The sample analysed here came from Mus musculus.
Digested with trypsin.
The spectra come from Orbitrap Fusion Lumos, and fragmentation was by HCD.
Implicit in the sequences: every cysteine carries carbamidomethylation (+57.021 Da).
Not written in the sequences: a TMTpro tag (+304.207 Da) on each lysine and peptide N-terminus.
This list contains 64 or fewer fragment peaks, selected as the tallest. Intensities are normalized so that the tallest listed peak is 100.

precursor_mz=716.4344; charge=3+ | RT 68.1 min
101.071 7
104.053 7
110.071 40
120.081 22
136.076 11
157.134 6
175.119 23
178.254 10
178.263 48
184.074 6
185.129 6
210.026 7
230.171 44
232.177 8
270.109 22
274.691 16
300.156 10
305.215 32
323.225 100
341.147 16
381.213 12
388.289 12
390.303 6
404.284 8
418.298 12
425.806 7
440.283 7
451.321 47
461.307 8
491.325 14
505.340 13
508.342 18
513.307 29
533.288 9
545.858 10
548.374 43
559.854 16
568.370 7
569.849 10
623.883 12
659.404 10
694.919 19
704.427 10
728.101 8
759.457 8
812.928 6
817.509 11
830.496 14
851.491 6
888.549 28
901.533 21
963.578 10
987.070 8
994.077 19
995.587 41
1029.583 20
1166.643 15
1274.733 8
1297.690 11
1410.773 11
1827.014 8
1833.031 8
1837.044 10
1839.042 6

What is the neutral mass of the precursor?
Result 2146.281 Da; calc: (m/z − 1.00728) × 3.

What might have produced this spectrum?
{"KLMHQAALLGGMIR": 0.99}

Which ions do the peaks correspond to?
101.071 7 immonium Q
104.053 7 immonium M
110.071 40 immonium H
120.081 22 none
136.076 11 none
157.134 6 none
175.119 23 y1
178.254 10 none
178.263 48 none
184.074 6 none
185.129 6 none
210.026 7 none
230.171 44 none
232.177 8 none
270.109 22 none
274.691 16 none
300.156 10 none
305.215 32 whole tag
323.225 100 none
341.147 16 none
381.213 12 none
388.289 12 none
390.303 6 none
404.284 8 none
418.298 12 none
425.806 7 b2 2+
440.283 7 none
451.321 47 none
461.307 8 none
491.325 14 b3 2+
505.340 13 none
508.342 18 none
513.307 29 none
533.288 9 y5
545.858 10 none
548.374 43 none
559.854 16 b4 2+
568.370 7 none
569.849 10 none
623.883 12 b5 2+
659.404 10 b6 2+
694.919 19 b7 2+
704.427 10 none
728.101 8 none
759.457 8 y7
812.928 6 none
817.509 11 none
830.496 14 y8
851.491 6 none
888.549 28 none
901.533 21 y9
963.578 10 none
987.070 8 none
994.077 19 none
995.587 41 none
1029.583 20 y10
1166.643 15 y11
1274.733 8 none
1297.690 11 y12
1410.773 11 y13
1827.014 8 none
1833.031 8 none
1837.044 10 none
1839.042 6 none

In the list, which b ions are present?
b2, b3, b4, b5, b6 and b7.

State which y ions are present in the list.
y1, y5, y7, y8, y9, y10, y11, y12 and y13.

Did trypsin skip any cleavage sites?
1; cleavage was missed after K1.

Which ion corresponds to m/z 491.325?
Ion: b3 2+. m/z: 491.325. Corresponds to the first 3 residues (KLM), charge 2+.